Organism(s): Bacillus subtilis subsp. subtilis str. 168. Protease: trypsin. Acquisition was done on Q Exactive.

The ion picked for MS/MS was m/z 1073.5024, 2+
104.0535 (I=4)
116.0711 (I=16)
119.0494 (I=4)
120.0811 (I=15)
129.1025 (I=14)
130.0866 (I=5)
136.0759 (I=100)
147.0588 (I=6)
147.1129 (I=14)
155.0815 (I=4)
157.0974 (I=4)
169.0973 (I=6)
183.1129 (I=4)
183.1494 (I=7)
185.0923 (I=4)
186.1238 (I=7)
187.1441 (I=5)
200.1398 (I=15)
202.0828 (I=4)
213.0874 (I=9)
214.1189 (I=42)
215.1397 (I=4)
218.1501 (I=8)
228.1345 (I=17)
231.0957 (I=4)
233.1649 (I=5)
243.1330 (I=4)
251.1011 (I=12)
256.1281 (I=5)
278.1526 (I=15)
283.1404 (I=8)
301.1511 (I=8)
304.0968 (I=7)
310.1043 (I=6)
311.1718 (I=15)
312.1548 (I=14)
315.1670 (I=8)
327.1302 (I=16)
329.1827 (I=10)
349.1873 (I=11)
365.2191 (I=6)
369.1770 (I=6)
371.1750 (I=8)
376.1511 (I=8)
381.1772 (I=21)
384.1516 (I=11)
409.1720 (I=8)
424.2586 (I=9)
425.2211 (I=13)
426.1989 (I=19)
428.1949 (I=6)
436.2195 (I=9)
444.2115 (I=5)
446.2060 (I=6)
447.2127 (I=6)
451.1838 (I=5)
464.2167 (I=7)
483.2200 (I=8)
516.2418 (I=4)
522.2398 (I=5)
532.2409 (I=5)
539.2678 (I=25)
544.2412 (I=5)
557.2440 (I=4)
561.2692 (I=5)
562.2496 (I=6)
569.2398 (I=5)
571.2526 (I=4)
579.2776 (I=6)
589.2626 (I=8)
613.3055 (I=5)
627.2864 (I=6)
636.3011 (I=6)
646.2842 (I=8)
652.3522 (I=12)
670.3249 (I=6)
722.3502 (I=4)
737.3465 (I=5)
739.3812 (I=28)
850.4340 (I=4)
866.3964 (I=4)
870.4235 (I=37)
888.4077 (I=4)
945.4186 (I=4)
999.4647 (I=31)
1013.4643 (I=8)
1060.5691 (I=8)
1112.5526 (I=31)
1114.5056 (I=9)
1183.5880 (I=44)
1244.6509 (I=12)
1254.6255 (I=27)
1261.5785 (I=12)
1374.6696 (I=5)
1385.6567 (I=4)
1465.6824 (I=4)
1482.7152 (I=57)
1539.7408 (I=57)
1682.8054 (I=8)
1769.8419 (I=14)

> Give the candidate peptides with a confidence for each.
GGVYSE(me)GPMAALEMSLNFMK - probable

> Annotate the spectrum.
136.0759 is immonium Y, 1482.7152 is y13, 1539.7408 is y14, 1183.5880 is y10, 214.1189 is b3, 870.4235 is y7, 1112.5526 is y9, 999.4647 is y8, 739.3812 is y6, 1254.6255 is y11, 539.2678 is y4, 228.1345 is int LN, 120.0811 is immonium F, 278.1526 is y2, 200.1398 is int LN-28, 1769.8419 is y16, 147.1129 is y1, 129.1025 is y1-18, 425.2211 is y3, 652.3522 is y5, 251.1011 is int YS, 436.2195 is a5, 315.1670 is int SLN, 646.2842 is b7-18, 371.1750 is int PMAA, 589.2626 is b6-18, 1682.8054 is y15, 186.1238 is a3, 464.2167 is b5, 446.2060 is b5-18, 613.3055 is int PMAALE, 451.1838 is int YSE(me)G, 130.0866 is y1-17, 522.2398 is y4-17, 215.1397 is int LE-28, 243.1330 is int LE, 155.0815 is int GP, 945.4186 is b10-18, 1465.6824 is y13-17, 157.0974 is int GV, 104.0535 is immonium M, 1385.6567 is y12, 722.3502 is y6-17

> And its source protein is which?
FMN-dependent NADH:quinone oxidoreductase 1 (azoR1, O35022), residues 145 to 164.